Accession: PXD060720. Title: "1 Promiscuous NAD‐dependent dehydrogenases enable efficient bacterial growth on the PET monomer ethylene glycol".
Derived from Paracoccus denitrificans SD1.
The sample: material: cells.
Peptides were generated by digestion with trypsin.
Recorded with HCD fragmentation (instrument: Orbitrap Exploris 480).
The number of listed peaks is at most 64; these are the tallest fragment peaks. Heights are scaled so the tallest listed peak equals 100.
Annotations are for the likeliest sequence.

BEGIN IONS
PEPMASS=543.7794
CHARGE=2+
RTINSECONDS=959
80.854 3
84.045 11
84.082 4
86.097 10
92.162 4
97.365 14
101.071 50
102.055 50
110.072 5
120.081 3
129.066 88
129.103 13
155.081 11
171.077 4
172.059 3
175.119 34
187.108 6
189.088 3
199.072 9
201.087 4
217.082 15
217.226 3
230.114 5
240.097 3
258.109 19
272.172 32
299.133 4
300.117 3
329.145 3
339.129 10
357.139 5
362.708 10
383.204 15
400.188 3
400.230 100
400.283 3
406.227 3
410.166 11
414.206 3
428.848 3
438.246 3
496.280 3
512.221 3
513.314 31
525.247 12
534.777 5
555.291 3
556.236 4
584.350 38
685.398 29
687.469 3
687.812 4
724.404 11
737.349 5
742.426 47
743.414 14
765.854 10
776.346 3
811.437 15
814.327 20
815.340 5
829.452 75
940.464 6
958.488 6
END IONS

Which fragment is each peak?
84.045	E-H2O immonium
86.097	L/I immonium
101.071	a2
102.055	E immonium
129.066	b2
175.119	y1
189.088	internal ES-CO
199.072	internal ES-H2O
201.087	internal AE
217.082	internal ES
230.114	a3
240.097	b3-H2O
258.109	b3
362.708	y7-H2O++
383.204	y3-NH3
400.230	y3
406.227	y8-H2O++
513.314	y4
534.777	precursor-H2O++
556.236	b7-H2O
584.350	y5
685.398	y6
724.404	y7-H2O
742.426	y7
811.437	y8-H2O
829.452	y8
958.488	y9

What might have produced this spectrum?
GAESGTALPQR
How sure: high, 99%

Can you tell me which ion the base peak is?
m/z 400.230 represents y3, namely the last 3 residues (PQR), charge 1+.

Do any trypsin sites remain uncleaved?
Zero missed sites.

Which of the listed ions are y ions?
y1, y3, y4, y5, y6, y7, y8 and y9.

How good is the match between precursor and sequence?
Calculation gives m/z 543.7805, hence an error of -2.1 ppm.